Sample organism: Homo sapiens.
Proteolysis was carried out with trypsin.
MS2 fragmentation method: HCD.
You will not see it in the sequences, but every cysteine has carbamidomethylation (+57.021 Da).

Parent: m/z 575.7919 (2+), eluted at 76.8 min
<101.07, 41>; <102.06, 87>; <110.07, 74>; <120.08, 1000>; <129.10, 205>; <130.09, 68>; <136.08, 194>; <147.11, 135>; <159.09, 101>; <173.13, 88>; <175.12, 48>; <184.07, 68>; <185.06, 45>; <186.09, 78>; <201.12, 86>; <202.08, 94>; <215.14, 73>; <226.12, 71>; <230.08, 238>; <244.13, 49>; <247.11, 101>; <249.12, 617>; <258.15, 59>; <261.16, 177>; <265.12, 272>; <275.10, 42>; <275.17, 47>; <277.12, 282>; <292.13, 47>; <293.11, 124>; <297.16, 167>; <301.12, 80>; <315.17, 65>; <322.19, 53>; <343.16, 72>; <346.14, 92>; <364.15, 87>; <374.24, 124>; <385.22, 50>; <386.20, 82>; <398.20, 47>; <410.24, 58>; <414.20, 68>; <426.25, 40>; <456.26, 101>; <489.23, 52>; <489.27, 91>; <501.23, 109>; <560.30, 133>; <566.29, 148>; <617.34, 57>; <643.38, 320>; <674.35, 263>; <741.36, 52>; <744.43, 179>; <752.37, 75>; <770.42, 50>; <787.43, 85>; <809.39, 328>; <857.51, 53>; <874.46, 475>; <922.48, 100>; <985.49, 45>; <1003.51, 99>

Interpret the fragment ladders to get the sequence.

The precursor's neutral mass is 1149.569 Da, given m/z 575.7919 and charge 2+.

From the C-terminus, the y series, with water plus one proton (19.018) as its origin:
y1 147.11: +128.09 = K
y2 261.16: +114.05 = N
y3 374.24: +113.08 = L/I
y4 489.27: +115.03 = D
y5 560.30: +71.03 = A
y6 674.35: +114.05 = N
y7 787.43: +113.08 = L/I
y8 874.46: +87.03 = S
y9 1003.51: +129.05 = possibly E
Remainder from the last y ion to MH+: 147.07 = F

b ladder (N-terminus first), start = proton (1.007):
b2 277.12: +276.11 = possibly E + F (order not shown)
b3 364.15: +87.03 = S

Reading, N- to C-terminus: F(129.05 Da)SLNADLNK (unresolved stretches are given as masses). Leu and Ile weigh the same, so both are written L.

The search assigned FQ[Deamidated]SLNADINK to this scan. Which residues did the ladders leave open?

129.05: Q[Deamidated], 129.043 by calculation
The peptide's calculated mass is 1149.567 Da.

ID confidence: 0.99
Fragment ions: 147.11 y(1) +K | 261.16 y(2) +N | 374.24 y(3) +I | 489.27 y(4) +D | 560.30 y(5) +A | 674.35 y(6) +N | 787.43 y(7) +L | 874.46 y(8) +S | 1003.51 y(9) +Q[Deamidated] | 277.12 b(2) +FQ[Deamidated] | 364.15 b(3) +S | 129.10 y(1)-H2O | 130.09 y(1)-NH3 | 244.13 y(2)-NH3 | 985.49 y(9)-H2O | 346.14 b(3)-H2O | 249.12 a(2) | 173.13 internal SL-CO | 201.12 internal SL | 297.16 internal SLN-H2O | 301.12 internal NAD | 315.17 internal SLN | 343.16 internal DIN | 386.20 internal SLNA | 414.20 internal LNAD | 120.08 immonium F